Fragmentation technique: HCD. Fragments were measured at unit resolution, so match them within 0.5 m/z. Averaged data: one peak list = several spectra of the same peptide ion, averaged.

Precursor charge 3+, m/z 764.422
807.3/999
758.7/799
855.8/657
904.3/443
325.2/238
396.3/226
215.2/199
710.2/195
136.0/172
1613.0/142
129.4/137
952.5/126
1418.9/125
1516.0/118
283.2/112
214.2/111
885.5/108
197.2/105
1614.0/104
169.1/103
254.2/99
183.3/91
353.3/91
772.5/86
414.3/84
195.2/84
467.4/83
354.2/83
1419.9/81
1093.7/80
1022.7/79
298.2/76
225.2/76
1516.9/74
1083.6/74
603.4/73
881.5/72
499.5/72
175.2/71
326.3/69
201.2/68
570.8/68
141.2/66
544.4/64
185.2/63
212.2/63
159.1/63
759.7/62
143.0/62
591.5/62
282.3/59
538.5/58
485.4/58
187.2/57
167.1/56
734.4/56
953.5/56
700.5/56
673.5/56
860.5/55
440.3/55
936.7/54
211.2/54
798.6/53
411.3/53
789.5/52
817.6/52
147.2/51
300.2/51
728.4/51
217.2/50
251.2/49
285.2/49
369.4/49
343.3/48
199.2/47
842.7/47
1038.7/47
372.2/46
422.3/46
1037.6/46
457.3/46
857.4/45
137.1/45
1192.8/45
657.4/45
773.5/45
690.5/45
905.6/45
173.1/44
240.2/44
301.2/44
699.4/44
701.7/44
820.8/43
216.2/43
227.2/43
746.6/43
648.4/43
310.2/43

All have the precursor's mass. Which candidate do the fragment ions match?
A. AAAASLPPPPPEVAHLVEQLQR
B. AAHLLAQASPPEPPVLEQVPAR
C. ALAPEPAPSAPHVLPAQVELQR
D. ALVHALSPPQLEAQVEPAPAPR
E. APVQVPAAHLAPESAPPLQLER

The answer is AAAASLPPPPPEVAHLVEQLQR, option A. The number of matched b and y ions is 21 for A, 11 for B, 8 for C, 9 for D and 6 for E.

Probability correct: 0.99
Ions assigned: y1 (175.2) | y4 (544.4) | y5 (673.5) | y6 (772.5) | y7 (885.5) | y8 (1022.7) | y9 (1093.7) | y10 (1192.8) | y12 (1418.9) | y12^2+ (710.2) | y13 (1516.0) | y14 (1613.0) | y14^2+ (807.3) | y15^2+ (855.8) | y16^2+ (904.3) | b3 (214.2) | b5 (372.2) | b6 (485.4) | b3-17 (197.2) | b6-18 (467.4) | a6 (457.3) | y6 isotope (773.5) | y12 isotope (1419.9) | y13 isotope (1516.9) | y14 isotope (1614.0)